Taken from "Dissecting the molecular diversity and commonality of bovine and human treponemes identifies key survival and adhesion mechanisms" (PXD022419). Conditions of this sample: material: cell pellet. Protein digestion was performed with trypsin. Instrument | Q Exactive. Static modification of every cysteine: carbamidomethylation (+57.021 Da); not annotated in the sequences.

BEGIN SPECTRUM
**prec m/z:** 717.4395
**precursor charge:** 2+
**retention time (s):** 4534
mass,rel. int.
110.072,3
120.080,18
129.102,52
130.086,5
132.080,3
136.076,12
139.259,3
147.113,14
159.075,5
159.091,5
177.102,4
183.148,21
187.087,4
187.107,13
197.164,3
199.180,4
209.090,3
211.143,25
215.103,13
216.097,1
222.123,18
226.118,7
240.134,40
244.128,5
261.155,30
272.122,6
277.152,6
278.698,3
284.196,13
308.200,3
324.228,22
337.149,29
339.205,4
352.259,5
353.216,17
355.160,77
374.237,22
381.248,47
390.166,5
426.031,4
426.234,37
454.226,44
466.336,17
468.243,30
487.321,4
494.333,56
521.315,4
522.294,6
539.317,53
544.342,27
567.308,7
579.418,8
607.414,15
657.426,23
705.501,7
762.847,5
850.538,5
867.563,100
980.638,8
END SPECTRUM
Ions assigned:
147.113: y1 +K
261.155: y2 +N
374.237: y3 +I
487.321: y4 +I
544.342: y5 +G
657.426: y6 +L
867.563: y8 +PL
980.638: y9 +L
240.134: b2 +[Gln->pyro-Glu]-QK
355.160: b3 +D
454.226: b4 +V
567.308: b5 +L
129.102: y1-H2O
130.086: y1-NH3
244.128: y2-NH3
850.538: y8-NH3
222.123: b2-H2O
337.149: b3-H2O
426.234: a4
539.317: a5
183.148: internal LP-CO
187.107: internal DV-CO
211.143: internal LP
215.103: internal DV
284.196: internal LLG
324.228: internal LPL
381.248: internal PLLG
494.333: internal PLLGI
607.414: internal PLLGII
Proposed peptide: [Gln->pyro-Glu]-QKDVLPLLGIINK - firm
PTMs: cyclisation to pyroglutamate on the N-terminus | Theoretical neutral mass: 1432.8654 Da | Share of listed intensity explained: 80% | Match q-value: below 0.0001 | Protein: M18 family aminopeptidase (HMPREF9195_01583, A0AA87NQY1) | Position in protein: 174-186 | Stretches of unproven order: Q1-K2, P6-L7